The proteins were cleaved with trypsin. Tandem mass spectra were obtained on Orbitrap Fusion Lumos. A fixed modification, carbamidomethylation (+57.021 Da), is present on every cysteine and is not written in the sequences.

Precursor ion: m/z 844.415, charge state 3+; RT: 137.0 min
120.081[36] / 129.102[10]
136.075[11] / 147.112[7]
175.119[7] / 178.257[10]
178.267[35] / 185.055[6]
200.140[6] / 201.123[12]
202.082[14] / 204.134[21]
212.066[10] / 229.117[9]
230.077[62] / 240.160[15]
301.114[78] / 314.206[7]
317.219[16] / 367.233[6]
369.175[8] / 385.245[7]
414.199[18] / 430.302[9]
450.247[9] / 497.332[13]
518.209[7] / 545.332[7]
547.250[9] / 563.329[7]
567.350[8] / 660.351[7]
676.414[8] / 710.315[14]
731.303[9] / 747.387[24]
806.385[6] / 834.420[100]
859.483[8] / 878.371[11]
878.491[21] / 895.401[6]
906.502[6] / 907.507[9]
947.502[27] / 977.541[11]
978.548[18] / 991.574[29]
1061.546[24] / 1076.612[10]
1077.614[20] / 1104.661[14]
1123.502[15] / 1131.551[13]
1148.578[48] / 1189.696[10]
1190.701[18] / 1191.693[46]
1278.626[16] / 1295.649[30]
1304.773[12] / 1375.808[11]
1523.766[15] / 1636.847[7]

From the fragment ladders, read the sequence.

At charge 3+, a precursor m/z of 844.415 gives a neutral mass of 2530.223 Da.

y series, read from the C-terminus, starting from water plus a proton (19.018):
y1 147.112: +128.094 = K
y2 204.134: +57.022 = G
y3 317.219: +113.085 = L/I
y4 430.302: +113.083 = L/I
y5 545.332: +115.030 = D
y6 660.351: +115.019 = D
y7 747.387: +87.036 = S
y8 834.420: +87.033 = S
y9 947.502: +113.082 = L/I
y10 1061.546: +114.044 = N
y11 1148.578: +87.032 = S
y12 1295.649: +147.071 = F
y14 1523.766: +228.117 = a gap consistent with D + L/I, or E + V
y15 1636.847: +113.081 = L/I
The last y ion falls 894.38 short of MH+, which corresponds to a stretch of undetermined residues

From a start of one proton (1.007), the b ions read from the N-terminal end:
b2 230.077: +229.070 = a gap consistent with D + N
b3 301.114: +71.037 = A
b4 414.199: +113.085 = L/I
b? 895.401: +481.202 = a stretch of undetermined residues
b? 1123.502: +228.101 = a gap consistent with D + L/I, or E + V, or M + P, or N + N

The complement of y 1523.766 lies 115.03 from b 1123.502: D
The complement of y 1295.649 lies 113.09 from b 1123.502: L/I

That gives [gap 229.070]AL[gap 481.202]LDLFSNLSSDDLLGK; these steps do not settle the rest. Leu and Ile weigh the same, so both are written L.

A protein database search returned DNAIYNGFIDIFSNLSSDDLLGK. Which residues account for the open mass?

DN weighs 229.070, for the gap of 229.070.
YNGF weighs 481.196, for the gap of 481.202.
Calculated mass 2530.223 Da; observed 2530.223 Da.

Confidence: 0.99
What each peak is:
  147.112 y1 +K
  204.134 y2 +G
  317.219 y3 +L
  430.302 y4 +L
  545.332 y5 +D
  660.351 y6 +D
  747.387 y7 +S
  834.420 y8 +S
  947.502 y9 +L
  1061.546 y10 +N
  1148.578 y11 +S
  1295.649 y12 +F
  1523.766 y14 +DI
  1636.847 y15 +I
  230.077 b2 +DN
  301.114 b3 +A
  414.199 b4 +I
  895.401 b8
  1123.502 b10 +ID
  129.102 y1-18
  1131.551 y11-17
  1278.626 y12-17
  212.066 b2-18
  731.303 b7-17
  878.371 b8-17
  202.082 a2
  201.123 internal LS
  229.117 internal ID
  120.081 immonium F
  136.075 immonium Y